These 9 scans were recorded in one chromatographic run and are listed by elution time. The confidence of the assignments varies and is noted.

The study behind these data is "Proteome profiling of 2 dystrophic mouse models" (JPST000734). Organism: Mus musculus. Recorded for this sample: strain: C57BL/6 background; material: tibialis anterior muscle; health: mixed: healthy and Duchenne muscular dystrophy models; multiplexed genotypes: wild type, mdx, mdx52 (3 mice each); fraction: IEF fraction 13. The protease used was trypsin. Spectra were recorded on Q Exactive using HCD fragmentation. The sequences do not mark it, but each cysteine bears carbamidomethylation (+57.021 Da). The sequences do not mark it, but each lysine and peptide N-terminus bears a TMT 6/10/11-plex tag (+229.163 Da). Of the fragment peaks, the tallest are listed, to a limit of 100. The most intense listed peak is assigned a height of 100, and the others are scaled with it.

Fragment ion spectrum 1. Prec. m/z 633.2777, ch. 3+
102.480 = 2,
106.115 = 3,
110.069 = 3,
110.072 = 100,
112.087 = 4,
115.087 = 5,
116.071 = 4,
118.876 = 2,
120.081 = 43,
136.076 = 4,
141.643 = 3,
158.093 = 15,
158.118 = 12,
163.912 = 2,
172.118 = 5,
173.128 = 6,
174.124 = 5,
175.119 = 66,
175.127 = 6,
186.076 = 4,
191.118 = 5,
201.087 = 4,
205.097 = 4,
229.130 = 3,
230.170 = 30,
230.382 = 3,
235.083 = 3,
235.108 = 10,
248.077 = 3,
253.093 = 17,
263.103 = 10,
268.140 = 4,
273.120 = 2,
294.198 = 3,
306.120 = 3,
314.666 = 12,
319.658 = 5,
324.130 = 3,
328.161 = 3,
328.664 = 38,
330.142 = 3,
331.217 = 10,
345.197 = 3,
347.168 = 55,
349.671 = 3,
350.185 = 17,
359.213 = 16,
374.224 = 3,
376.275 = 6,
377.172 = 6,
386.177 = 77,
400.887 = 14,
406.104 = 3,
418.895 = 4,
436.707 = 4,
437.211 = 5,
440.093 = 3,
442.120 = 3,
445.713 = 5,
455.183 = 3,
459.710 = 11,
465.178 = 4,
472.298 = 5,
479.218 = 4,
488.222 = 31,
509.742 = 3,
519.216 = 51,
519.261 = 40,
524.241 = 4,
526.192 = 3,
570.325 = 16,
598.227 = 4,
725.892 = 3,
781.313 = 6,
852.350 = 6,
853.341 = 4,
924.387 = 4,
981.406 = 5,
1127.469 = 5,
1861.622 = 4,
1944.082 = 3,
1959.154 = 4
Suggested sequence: unassigned

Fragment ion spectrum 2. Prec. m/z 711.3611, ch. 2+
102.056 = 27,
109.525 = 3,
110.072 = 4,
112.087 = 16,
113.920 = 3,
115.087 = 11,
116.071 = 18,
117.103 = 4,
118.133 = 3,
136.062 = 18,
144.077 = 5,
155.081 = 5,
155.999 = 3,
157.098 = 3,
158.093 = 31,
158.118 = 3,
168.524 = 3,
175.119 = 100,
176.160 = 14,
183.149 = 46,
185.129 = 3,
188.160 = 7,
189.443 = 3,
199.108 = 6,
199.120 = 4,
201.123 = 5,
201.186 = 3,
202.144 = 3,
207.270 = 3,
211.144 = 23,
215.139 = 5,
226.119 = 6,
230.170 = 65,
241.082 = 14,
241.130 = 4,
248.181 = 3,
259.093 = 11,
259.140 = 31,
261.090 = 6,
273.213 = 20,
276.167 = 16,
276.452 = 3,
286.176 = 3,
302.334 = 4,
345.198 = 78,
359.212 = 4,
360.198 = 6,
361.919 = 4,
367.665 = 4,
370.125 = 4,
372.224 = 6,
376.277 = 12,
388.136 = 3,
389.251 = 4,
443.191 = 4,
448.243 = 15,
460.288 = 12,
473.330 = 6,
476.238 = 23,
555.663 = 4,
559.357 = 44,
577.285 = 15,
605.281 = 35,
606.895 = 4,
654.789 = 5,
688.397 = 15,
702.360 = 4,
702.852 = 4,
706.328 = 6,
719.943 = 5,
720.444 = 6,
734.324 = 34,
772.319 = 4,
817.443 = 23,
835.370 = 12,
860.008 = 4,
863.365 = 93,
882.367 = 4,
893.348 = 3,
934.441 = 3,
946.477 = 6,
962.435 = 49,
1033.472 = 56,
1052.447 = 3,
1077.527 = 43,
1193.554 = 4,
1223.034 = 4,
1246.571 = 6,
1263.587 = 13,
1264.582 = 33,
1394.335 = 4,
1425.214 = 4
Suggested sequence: N[+0.9840]MEEEVAITR (prob. 99%)
Interpreted peaks: 175.119 (y(1)); 863.365 (b(5)); 345.198 (b(1)); 230.170 (cleaved tag); 1033.472 (b(7)); 962.435 (b(6)); 559.357 (y(5)); 1077.527 (y(9)); 605.281 (b(3)); 734.324 (b(4)); 158.093 (y(1)-NH3); 259.140 (y(2)-NH3); 102.056 (imm(E)); 476.238 (b(2)); 817.443 (y(7)); 112.087 (imm(R-NH3)); 276.167 (y(2)); 577.285 (a(3)); 688.397 (y(6)); 448.243 (a(2)); 241.082 (internal-EE-H2O); 460.288 (y(4)); 835.370 (a(5)); 259.093 (internal-EE); 261.090 (internal-ME); 706.328 (a(4)); 372.224 (y(3)-NH3); 946.477 (y(8)); 215.139 (internal-IT); 702.852 (precursor-NH3²⁺); 370.125 (internal-EEE-H2O); 702.360 (precursor-H2O²⁺); 389.251 (y(3)); 934.441 (a(6)); 388.136 (internal-EEE); 185.129 (internal-AI); 286.176 (internal-AIT)

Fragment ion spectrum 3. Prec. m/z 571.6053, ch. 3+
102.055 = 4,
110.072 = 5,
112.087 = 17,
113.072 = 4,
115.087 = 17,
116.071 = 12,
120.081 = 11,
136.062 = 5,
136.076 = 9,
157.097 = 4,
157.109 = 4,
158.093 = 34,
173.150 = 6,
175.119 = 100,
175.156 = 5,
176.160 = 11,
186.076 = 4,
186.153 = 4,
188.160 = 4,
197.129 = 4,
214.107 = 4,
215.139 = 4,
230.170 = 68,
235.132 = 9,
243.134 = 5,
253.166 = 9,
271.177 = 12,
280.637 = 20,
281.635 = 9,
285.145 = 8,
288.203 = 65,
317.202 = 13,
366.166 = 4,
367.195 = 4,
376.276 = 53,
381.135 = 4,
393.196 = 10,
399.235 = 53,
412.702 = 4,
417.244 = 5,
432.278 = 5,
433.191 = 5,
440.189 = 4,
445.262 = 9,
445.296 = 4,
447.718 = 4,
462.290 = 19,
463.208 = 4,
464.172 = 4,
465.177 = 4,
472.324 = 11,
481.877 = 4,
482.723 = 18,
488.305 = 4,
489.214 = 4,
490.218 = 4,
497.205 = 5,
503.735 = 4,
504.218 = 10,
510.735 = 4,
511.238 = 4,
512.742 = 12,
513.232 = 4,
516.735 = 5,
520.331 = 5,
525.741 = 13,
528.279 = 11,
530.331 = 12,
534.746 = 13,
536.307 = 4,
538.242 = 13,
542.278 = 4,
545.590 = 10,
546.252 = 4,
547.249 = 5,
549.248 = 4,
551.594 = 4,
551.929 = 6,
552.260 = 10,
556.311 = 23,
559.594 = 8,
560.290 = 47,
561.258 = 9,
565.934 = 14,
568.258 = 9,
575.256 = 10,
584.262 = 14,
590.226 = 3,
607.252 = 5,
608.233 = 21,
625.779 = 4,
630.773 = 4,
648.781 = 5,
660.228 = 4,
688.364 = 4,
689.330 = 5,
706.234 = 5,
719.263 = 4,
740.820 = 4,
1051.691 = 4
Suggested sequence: SQDEVAQAAEELR with a calcium ion in place of two protons (+37.947 Da) (unlocalised) (prob. 90%)
Interpreted peaks: 175.119 (y(1)); 230.170 (cleaved tag); 288.203 (y(2)); 399.235 (y(3)-H2O); 560.290 (b(3)); 158.093 (y(1)-NH3); 112.087 (imm(R-NH3)); 565.934 (precursor-NH3³⁺); 317.202 (b(1)); 271.177 (y(2)-NH3); 512.742 (y(9)²⁺); 568.258 (y(10)-H2O²⁺); 445.262 (b(2)); 417.244 (y(3)); 689.330 (b(4)); 542.278 (b(3)-H2O); 102.055 (imm(E)); 463.208 (y(8)²⁺); 503.735 (y(9)-H2O²⁺); 157.109 (y(1)-H2O)

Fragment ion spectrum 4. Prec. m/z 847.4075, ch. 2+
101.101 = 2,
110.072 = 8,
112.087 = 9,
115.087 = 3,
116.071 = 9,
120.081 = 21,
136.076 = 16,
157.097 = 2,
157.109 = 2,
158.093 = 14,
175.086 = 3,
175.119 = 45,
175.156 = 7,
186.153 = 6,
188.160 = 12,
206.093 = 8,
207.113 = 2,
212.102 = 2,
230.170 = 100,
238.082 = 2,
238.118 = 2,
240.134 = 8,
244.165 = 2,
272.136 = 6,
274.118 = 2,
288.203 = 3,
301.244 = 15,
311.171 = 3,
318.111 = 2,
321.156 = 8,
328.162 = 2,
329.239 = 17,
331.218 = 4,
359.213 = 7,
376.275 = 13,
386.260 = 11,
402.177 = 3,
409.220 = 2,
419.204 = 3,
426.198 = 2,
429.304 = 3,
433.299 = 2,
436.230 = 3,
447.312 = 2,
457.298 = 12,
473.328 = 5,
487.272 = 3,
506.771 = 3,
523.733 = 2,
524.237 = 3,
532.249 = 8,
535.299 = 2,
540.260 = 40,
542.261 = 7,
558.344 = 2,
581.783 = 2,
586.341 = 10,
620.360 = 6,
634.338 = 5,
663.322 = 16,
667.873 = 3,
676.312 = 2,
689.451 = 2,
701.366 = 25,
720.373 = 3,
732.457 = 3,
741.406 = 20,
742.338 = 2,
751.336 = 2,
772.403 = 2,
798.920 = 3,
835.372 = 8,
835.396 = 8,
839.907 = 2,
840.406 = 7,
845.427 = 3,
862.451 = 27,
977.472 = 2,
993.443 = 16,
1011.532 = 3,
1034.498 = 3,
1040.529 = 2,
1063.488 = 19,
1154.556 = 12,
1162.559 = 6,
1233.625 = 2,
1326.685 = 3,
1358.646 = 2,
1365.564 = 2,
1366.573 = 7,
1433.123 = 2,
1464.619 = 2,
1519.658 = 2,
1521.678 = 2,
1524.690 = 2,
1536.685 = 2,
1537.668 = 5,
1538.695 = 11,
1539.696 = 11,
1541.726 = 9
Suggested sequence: VGAEDAD[-18.0106]GIDMAYR (prob. 50%); else VGAEDADGID[-18.0106]MAYR (prob. 40%)
The fragments leave the site open.
Interpreted peaks, assuming the first: 230.170 (cleaved tag); 175.119 (y(1)); 540.260 (y(4)); 701.366 (b(5)); 329.239 (b(1)); 993.443 (y(9)); 136.076 (imm(Y)); 301.244 (a(1)); 158.093 (y(1)-NH3); 457.298 (b(3)); 1154.556 (b(10)); 386.260 (b(2)); 586.341 (b(4)); 112.087 (imm(R-NH3)); 321.156 (y(2)-NH3); 429.304 (a(3)); 1365.564 (y(13)); 772.403 (b(6)); 157.109 (y(1)-H2O); 558.344 (a(4)); 409.220 (y(3)); 318.111 (internal-DMA)

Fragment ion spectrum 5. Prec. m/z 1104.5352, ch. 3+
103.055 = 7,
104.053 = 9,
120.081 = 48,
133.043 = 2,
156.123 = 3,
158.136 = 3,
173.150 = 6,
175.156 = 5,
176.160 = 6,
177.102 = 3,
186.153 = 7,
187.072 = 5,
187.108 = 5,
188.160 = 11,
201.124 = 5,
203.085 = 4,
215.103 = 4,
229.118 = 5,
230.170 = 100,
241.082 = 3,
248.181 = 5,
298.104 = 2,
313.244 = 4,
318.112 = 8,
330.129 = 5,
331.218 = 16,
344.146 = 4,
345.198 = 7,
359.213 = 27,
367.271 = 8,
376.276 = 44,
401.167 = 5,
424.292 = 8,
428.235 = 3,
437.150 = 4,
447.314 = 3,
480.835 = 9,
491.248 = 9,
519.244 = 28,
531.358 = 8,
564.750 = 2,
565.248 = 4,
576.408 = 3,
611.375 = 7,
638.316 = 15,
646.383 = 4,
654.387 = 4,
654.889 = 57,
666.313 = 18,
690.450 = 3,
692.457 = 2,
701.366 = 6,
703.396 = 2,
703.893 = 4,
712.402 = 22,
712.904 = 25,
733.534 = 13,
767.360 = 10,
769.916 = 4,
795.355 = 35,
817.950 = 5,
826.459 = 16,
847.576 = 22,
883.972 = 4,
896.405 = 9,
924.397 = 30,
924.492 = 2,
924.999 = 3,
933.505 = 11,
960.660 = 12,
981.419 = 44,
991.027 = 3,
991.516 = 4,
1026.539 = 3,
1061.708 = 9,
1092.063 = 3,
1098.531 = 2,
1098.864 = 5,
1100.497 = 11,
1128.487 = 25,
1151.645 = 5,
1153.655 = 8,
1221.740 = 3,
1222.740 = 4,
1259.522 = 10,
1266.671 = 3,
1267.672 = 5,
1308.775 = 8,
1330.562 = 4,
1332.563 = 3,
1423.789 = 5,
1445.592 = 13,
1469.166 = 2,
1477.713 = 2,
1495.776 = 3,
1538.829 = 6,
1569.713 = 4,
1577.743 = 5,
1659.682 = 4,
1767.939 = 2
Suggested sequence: ECFEEGFMADVDLDDSCTLNKK at M+1 (prob. 99%)
Interpreted peaks: 230.170 (cleaved tag); 654.889 (y(7)²⁺); 120.081 (imm(F)); 376.276 (y(1)); 981.419 (b(6)); 795.355 (b(4)); 924.397 (b(5)); 519.244 (b(2)); 359.213 (b(1)); 712.904 (y(8)²⁺ M+1); 1128.487 (b(7)); 712.402 (y(8)²⁺); 847.576 (y(3)); 666.313 (b(3)); 826.459 (y(10)²⁺); 331.218 (a(1)); 638.316 (a(3)); 1445.592 (b(10)); 733.534 (y(2)); 960.660 (y(4)); 933.505 (y(12)²⁺); 1100.497 (a(7)); 767.360 (a(4)); 1259.522 (b(8)); 104.053 (imm(M)); 896.405 (a(5)); 491.248 (a(2)); 480.835 (y(4)²⁺); 1061.708 (y(5)); 424.292 (y(3)²⁺); 318.112 (internal-MAD); 1308.775 (y(7)); 367.271 (y(2)²⁺); 531.358 (y(5)²⁺); 611.375 (y(6)²⁺); 1538.829 (y(9)); 187.108 (internal-DV-CO); 201.124 (internal-DL-CO); 187.072 (internal-EG); 1423.789 (y(8)); 229.118 (internal-DL); 817.950 (y(10)-NH3²⁺); 401.167 (internal-ADVD); 1098.864 (precursor-NH3³⁺ M+1); 330.129 (internal-DVD); 1659.682 (b(12)); 437.150 (internal-CFE); 703.893 (y(8)-NH3²⁺); 769.916 (y(9)²⁺); 215.103 (internal-DV); 1222.740 (y(6) M+1); 344.146 (internal-DLD); 203.085 (internal-MA); 1330.562 (b(9)); 883.972 (y(11)²⁺); 924.999 (y(12)-NH3²⁺); 1092.063 (y(15)²⁺); 1221.740 (y(6)); 991.027 (y(13)²⁺); 1026.539 (y(14)²⁺); 924.492 (y(12)-H2O²⁺); 133.043 (imm(C(cam))); 1098.531 (precursor-NH3³⁺); 703.396 (y(8)-H2O²⁺)

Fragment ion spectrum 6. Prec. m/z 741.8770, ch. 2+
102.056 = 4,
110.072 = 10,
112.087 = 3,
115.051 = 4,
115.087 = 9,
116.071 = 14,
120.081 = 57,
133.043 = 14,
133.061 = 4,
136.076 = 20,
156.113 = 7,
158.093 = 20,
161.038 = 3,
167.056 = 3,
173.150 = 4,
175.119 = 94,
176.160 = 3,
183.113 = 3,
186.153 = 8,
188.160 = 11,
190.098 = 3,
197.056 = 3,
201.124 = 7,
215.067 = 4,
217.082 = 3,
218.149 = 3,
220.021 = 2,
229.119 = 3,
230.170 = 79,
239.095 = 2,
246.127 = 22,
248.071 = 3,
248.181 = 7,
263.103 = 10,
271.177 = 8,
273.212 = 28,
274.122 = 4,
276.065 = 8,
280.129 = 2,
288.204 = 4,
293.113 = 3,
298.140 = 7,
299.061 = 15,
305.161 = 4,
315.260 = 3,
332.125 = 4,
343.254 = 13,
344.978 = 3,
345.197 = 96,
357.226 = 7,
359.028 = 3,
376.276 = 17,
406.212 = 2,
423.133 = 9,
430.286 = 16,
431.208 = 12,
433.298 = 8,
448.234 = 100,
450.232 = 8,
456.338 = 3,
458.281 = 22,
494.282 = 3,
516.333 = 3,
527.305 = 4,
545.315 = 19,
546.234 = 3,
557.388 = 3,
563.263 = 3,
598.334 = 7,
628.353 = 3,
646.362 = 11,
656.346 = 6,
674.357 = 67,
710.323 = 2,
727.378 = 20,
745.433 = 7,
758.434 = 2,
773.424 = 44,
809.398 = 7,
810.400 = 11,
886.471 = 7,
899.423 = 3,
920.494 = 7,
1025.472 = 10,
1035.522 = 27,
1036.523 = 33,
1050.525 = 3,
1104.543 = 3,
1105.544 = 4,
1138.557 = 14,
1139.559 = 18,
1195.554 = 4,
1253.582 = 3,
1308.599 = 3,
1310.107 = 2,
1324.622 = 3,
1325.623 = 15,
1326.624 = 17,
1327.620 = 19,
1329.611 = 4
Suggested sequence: N[+0.9840]LSEVFDCIR (prob. 99%)
Interpreted peaks: 448.234 (y(3)); 345.197 (b(1)); 175.119 (y(1)); 230.170 (cleaved tag); 674.357 (b(4)); 120.081 (imm(F)); 773.424 (b(5)); 1036.523 (b(7) M+1); 1035.522 (b(7)); 246.127 (internal-CI-CO); 458.281 (b(2)); 158.093 (y(1)-NH3); 545.315 (b(3)); 1139.559 (y(9) M+1); 430.286 (a(2)); 1138.557 (y(9)); 133.043 (imm(C(cam))); 431.208 (y(3)-NH3); 646.362 (a(4)); 263.103 (internal-FD); 1025.472 (y(8)); 423.133 (internal-FDC); 271.177 (y(2)-NH3); 276.065 (internal-DC); 201.124 (internal-LS); 920.494 (b(6)); 809.398 (y(6)); 745.433 (a(5)); 656.346 (b(4)-H2O); 274.122 (internal-CI); 527.305 (b(3)-H2O); 102.056 (imm(E)); 1195.554 (b(8)); 288.204 (y(2)); 112.087 (imm(R-NH3)); 546.234 (y(4)-NH3); 183.113 (internal-LS-H2O); 229.119 (internal-EV); 563.263 (y(4)); 217.082 (internal-SE); 248.071 (internal-DC-CO); 710.323 (y(5))

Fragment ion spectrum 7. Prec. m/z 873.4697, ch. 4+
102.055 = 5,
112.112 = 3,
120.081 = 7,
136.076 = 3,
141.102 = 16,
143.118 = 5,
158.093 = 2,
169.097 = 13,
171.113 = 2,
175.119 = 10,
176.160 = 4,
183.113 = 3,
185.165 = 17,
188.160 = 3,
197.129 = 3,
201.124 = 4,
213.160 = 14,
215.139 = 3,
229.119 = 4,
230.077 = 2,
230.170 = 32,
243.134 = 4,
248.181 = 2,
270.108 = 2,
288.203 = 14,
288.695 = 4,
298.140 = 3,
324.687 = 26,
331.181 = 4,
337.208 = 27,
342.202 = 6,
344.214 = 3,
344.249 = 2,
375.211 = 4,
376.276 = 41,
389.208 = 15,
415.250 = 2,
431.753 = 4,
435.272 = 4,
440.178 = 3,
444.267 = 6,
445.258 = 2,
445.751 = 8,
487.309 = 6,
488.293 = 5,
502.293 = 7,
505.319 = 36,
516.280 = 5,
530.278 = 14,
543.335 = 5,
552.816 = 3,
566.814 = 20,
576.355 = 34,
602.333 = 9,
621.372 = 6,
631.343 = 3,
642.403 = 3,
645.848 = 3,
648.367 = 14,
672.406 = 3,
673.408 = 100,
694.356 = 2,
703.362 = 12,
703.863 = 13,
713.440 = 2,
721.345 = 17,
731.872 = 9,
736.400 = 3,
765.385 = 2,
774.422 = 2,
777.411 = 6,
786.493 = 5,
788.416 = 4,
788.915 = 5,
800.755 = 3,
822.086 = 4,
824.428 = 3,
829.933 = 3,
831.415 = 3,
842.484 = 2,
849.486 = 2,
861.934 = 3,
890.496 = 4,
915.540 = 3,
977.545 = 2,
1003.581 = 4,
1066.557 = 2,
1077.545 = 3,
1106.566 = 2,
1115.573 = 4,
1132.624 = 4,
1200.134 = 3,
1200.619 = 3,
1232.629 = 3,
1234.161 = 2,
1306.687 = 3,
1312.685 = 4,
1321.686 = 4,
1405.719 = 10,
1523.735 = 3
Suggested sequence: RHLTTSITTLNHLHM[+15.9949]LAGGVDSLEAMTR[+14.0157]R (prob. 30%)
Interpreted peaks: 230.170 (cleaved tag); 324.687 (y(5)²⁺); 389.208 (y(6)²⁺); 648.367 (y(5)); 175.119 (y(1)); 445.751 (y(7)²⁺); 777.411 (y(6)); 102.055 (imm(E)); 890.496 (y(7)); 631.343 (y(5)-NH3); 736.400 (y(14)-H2O²⁺); 158.093 (y(1)-NH3)

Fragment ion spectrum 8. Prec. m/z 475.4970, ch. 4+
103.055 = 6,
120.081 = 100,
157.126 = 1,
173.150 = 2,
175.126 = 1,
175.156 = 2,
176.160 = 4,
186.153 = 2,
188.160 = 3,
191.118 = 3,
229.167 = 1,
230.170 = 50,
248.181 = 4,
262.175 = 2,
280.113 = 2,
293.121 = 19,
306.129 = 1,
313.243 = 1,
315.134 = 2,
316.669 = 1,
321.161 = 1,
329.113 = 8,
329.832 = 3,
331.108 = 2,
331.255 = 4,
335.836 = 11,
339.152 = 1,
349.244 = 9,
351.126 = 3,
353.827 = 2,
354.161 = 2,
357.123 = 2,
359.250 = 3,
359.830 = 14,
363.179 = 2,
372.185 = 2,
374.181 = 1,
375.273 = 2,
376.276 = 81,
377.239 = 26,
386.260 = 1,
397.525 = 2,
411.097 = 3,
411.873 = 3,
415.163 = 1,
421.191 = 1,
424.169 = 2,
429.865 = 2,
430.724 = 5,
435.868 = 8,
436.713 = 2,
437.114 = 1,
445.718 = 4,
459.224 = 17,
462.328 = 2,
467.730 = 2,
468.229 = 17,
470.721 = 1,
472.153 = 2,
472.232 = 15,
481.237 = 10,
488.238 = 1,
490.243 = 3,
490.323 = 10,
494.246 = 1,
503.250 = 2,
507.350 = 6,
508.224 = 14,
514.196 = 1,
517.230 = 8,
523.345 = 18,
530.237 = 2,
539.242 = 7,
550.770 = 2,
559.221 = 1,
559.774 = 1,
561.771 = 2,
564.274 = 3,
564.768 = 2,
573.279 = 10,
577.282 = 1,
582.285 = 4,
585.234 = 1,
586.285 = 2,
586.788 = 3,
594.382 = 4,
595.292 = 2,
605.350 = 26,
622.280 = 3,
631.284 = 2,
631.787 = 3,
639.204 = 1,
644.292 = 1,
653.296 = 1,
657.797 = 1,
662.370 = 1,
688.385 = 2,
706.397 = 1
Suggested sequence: FLDTAFDLDAFK with a calcium ion in place of two protons (+37.947 Da); the site is not settled (prob. 90%)
Interpreted peaks: 120.081 (imm(F)); 376.276 (y(1)); 230.170 (cleaved tag); 377.239 (b(1)); 605.350 (b(3)); 523.345 (y(2)); 490.323 (b(2)); 349.244 (a(1)); 430.724 (y(5)²⁺); 594.382 (y(3)); 359.250 (y(1)-NH3); 561.771 (y(7)²⁺); 462.328 (a(2)); 262.175 (y(2)²⁺); 688.385 (b(4)-H2O); 488.238 (y(6)²⁺); 706.397 (b(4)); 374.181 (y(4)²⁺)

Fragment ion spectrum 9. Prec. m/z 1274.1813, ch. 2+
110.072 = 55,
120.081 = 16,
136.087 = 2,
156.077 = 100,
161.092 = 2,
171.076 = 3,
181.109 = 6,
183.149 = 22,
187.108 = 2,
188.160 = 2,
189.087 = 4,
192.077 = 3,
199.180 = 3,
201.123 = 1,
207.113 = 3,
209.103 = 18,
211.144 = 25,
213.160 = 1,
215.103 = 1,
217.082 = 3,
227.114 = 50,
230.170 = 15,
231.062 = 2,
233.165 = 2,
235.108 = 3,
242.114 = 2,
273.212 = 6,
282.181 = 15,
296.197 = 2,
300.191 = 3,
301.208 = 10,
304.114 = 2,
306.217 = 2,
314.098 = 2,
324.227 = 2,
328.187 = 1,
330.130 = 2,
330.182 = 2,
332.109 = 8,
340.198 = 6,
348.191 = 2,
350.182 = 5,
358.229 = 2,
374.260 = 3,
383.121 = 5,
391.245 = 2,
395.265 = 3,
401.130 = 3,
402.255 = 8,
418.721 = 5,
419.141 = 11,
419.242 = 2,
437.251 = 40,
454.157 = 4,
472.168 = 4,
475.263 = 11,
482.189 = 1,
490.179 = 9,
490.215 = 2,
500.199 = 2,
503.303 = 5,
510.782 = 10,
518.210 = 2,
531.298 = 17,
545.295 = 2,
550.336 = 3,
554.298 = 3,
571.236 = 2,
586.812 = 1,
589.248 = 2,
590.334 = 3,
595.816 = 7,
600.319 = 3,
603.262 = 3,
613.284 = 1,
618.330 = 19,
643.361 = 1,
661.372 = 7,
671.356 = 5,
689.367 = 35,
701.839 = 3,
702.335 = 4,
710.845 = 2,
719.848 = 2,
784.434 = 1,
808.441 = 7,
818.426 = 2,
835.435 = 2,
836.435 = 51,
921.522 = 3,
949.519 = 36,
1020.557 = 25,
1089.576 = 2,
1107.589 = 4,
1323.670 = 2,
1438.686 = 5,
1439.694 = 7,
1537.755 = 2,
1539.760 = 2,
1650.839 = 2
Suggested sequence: ATESAFIASTDDVLISFLPLAH (prob. 99%)
Interpreted peaks: 156.077 (y(1)); 110.072 (imm(H)); 836.435 (b(6)); 227.114 (y(2)); 437.251 (y(4)); 949.519 (b(7)); 689.367 (b(5)); 1020.557 (b(8)); 211.144 (internal-LP); 183.149 (internal-LP-CO); 618.330 (b(4)); 209.103 (y(2)-H2O); 531.298 (b(3)); 120.081 (imm(F)); 282.181 (internal-PLA); 230.170 (cleaved tag); 419.141 (internal-STDD); 301.208 (b(1)); 332.109 (internal-TDD); 402.255 (b(2)); 808.441 (a(6)); 1439.694 (b(12) M+1); 661.372 (a(5)); 273.212 (a(1)); 340.198 (y(3)); 671.356 (b(5)-H2O); 1438.686 (b(12)); 503.303 (a(3)); 189.087 (internal-ST); 1107.589 (b(9)); 600.319 (b(4)-H2O); 374.260 (a(2)); 550.336 (y(5)); 235.108 (internal-SF); 590.334 (a(4)); 207.113 (internal-SF-CO); 921.522 (a(7)); 171.076 (internal-ST-H2O); 395.265 (internal-LPLA); 217.082 (internal-ES); 314.098 (internal-TDD-H2O); 419.242 (y(4)-H2O); 1650.839 (b(14)); 1537.755 (b(13)); 304.114 (internal-STD); 1089.576 (b(9)-H2O); 348.191 (internal-ISF); 330.130 (internal-DDV); 330.182 (internal-ISF-H2O); 1323.670 (b(11)); 818.426 (b(6)-H2O); 231.062 (internal-DD); 161.092 (internal-ST-CO); 187.108 (internal-DV-CO); 324.227 (internal-LPL); 201.123 (internal-IS); 784.434 (y(7)); 213.160 (internal-VL); 215.103 (internal-DV); 328.187 (internal-DVL)